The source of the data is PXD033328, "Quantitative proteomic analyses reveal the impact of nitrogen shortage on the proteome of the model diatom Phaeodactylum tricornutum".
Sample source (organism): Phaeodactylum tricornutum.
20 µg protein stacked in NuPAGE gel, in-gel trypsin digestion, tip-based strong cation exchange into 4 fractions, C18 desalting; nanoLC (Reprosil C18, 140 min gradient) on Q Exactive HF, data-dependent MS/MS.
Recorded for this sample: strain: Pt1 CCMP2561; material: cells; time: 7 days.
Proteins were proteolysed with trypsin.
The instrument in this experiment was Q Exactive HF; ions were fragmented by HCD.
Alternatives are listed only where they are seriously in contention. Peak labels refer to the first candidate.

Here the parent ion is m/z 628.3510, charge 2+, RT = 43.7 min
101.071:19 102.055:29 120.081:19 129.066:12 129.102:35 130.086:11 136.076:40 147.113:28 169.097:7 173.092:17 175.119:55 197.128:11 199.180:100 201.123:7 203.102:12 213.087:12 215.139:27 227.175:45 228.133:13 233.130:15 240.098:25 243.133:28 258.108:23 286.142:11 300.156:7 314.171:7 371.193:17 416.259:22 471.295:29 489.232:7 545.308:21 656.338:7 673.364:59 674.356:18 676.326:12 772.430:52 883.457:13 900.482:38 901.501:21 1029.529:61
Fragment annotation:
  175.119 y(1)
  416.259 y(3)
  545.308 y(4)
  673.364 y(5)
  772.430 y(6)
  900.482 y(7)
  1029.529 y(8)
  227.175 b(2)
  656.338 y(5)-NH3
  883.457 y(7)-NH3
  199.180 a(2)
  215.139 internal-LE-CO
  228.133 internal-QV
  240.098 internal-EQ-H2O
  243.133 internal-LE
  258.108 internal-EQ
  371.193 internal-LEQ
  101.071 immonium Q
  102.055 immonium E
Peptide call: LLEQVQELQR
Est. probability: 99%
Runners-up: -
Monoisotopic mass: 1254.6932 Da | Mass error: -4.6 ppm | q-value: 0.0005 | Protein: Uncharacterized protein (PHATRDRAFT_48420, B7G727) | Protein positions: 369-378 | Measured neutral mass: 1254.687 Da